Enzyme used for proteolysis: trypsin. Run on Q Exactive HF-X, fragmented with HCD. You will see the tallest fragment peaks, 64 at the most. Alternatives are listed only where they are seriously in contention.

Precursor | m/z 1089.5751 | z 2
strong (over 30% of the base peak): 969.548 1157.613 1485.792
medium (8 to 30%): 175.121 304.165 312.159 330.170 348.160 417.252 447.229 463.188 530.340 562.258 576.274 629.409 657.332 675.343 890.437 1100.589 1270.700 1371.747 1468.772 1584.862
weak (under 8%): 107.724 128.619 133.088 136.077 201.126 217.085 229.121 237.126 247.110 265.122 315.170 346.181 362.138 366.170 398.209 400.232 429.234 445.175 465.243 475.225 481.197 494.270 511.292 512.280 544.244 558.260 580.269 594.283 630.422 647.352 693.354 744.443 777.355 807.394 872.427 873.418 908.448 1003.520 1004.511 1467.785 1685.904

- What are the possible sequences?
  - IDTYTVNTIGMPQDVLIER - secure, 99%

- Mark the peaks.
  175.121 (y1) | 304.165 (y2) | 417.252 (y3) | 530.340 (y4) | 629.409 (y5) | 969.548 (y8) | 1100.589 (y9) | 1157.613 (y10) | 1270.700 (y11) | 1371.747 (y12) | 1485.792 (y13) | 1584.862 (y14) | 1685.904 (y15) | 229.121 (b2) | 330.170 (b3) | 594.283 (b5) | 693.354 (b6) | 807.394 (b7) | 908.448 (b8) | 1467.785 (y13-H2O) | 1468.772 (y13-NH3) | 312.159 (b3-H2O) | 475.225 (b4-H2O) | 576.274 (b5-H2O) | 675.343 (b6-H2O) | 890.437 (b8-H2O) | 1003.520 (b9-H2O) | 1004.511 (b9-NH3) | 201.126 (a2) | 217.085 (int DT) | 237.126 (int TY-CO) | 247.110 (int TY-H2O) | 265.122 (int TY) | 315.170 (int TVN) | 348.160 (int TYT-H2O) | 366.170 (int TYT) | 465.243 (int TYTV) | 481.197 (int DTYT) | 136.077 (Imm-Y)

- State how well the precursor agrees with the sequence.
  That is an error of +14.6 ppm, since the calculated m/z is 1089.5592.

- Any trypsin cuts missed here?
  Zero missed sites.

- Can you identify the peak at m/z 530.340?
  m/z 530.340 represents y4, namely the last 4 residues (LIER), charge 1+.